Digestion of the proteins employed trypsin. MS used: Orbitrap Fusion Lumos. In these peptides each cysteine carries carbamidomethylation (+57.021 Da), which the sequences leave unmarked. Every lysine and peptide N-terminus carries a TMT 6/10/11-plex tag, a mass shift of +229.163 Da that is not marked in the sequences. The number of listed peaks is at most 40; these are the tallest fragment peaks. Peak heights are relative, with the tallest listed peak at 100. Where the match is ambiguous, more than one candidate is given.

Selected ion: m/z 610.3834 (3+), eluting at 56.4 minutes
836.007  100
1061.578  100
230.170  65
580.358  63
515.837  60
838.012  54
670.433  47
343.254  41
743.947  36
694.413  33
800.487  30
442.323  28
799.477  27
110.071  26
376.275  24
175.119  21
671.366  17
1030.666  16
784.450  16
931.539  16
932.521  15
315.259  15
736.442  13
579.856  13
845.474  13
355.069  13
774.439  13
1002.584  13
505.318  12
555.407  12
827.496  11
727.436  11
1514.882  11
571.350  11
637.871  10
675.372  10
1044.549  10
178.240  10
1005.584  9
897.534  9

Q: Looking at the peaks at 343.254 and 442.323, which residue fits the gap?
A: Measured gap 99.069 versus residue mass 99.068: a match to valine (V).

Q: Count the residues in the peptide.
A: 10 amino acid residues.

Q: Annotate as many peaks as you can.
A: 376.28 y1 +K, 505.32 y2 +E, 1030.67 y5 +PAK, 515.84 y5(2+), 580.36 y6(2+) +E, 637.87 y7(2+) +D, 694.41 y8(2+) +I, 743.95 y9(2+) +V, 343.25 b1 +L, 442.32 b2 +V, 555.41 b3 +I, 670.43 b4 +D, 799.48 b5 +E, 727.44 b9(2+), 571.35 y6-H2O(2+), 315.26 a1, 230.17 tag ion

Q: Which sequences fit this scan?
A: LVIDEPAKEK [99%]

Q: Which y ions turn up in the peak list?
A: y1, y2, y5, y6, y7, y8 and y9.

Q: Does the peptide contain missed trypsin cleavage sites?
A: 1 skipped, after K8.